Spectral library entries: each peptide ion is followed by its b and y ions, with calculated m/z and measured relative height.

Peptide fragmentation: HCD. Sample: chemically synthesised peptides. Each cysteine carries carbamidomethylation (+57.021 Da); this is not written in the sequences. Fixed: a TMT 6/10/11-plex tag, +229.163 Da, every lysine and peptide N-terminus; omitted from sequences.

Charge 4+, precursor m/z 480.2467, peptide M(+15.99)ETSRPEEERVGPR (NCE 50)
[329.193,999] <y3+>
[175.119,979] <y1+>
[428.262,729] <y4+>
[357.206,669] <y6++>
[534.775,579] <y9++>
[292.685,390] <y5++>
[272.172,280] <y2+>
[421.728,190] <y7++>
[486.249,150] <y8++>
[437.897,130] <y11+++>
[377.206,90] <b1+>
[136.589,50] <y2++>
[408.886,50] <y10+++>
[474.245,50] <b6++>
[356.853,40] <y9+++>
[506.248,40] <b2+>
[471.580,30] <y12+++>
[514.594,30] <y13+++>
[165.100,20] <y3++>
[842.448,20] <y7+>
[1068.543,20] <y9+>
[214.634,10] <y4++>
[584.363,10] <y5+>
[694.328,10] <b4+>

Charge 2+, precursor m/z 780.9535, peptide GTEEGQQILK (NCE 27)
[376.276,999] <y1+>
[489.360,490] <y2+>
[646.325,380] <b4+>
[915.582,360] <y6+>
[517.282,340] <b3+>
[1185.631,340] <b9+>
[1072.547,300] <b8+>
[959.463,290] <b7+>
[602.444,210] <y3+>
[831.405,200] <b6+>
[1044.625,160] <y7+>
[730.502,140] <y4+>
[388.239,130] <b2+>
[703.346,120] <b5+>
[1173.668,90] <y8+>
[287.192,70] <b1+>
[858.561,70] <y5+>

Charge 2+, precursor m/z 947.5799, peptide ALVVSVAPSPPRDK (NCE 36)
[513.360,999] <b3+>
[414.291,989] <b2+>
[1025.594,909] <y7+>
[1282.732,749] <y10+>
[1096.631,679] <y8+>
[376.276,659] <y1+>
[612.428,639] <b4+>
[1381.800,639] <y11+>
[301.207,619] <b1+>
[869.566,559] <b7+>
[699.460,529] <b5+>
[1480.869,310] <y12+>
[798.529,280] <b6+>
[841.509,250] <y5+>
[1195.700,250] <y9+>
[759.946,220] <b13++>
[1593.953,190] <y13+>
[1518.884,110] <b13+>
[1053.651,80] <b9+>
[928.541,70] <y6+>
[491.303,50] <y2+>
[548.819,50] <y8++>
[641.869,50] <y10++>

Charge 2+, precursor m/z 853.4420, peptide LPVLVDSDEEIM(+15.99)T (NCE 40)
[652.460,999] <b4+>
[343.254,929] <b1+>
[539.375,699] <b3+>
[751.528,400] <b5+>
[267.101,340] <y2+>
[866.555,320] <b6+>
[1068.614,190] <b8+>
[440.307,140] <b2+>
[1197.656,130] <b9+>
[1326.699,120] <b10+>
[953.587,50] <b7+>
[380.185,40] <y3+>

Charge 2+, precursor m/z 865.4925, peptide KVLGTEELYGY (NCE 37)
[608.371,999] <b7++>
[543.850,360] <b6++>
[664.913,230] <b8++>
[1215.735,120] <b7+>
[587.428,80] <b1+>
[479.328,70] <b5++>
[1086.692,60] <b6+>
[686.497,50] <b2+>
[239.103,40] <y2+>
[799.581,40] <b3+>
[182.081,30] <y1+>
[746.445,30] <b9++>
[1328.819,30] <b8+>
[774.956,20] <b10++>
[856.602,20] <b4+>
[957.650,20] <b5+>
[402.166,10] <y3+>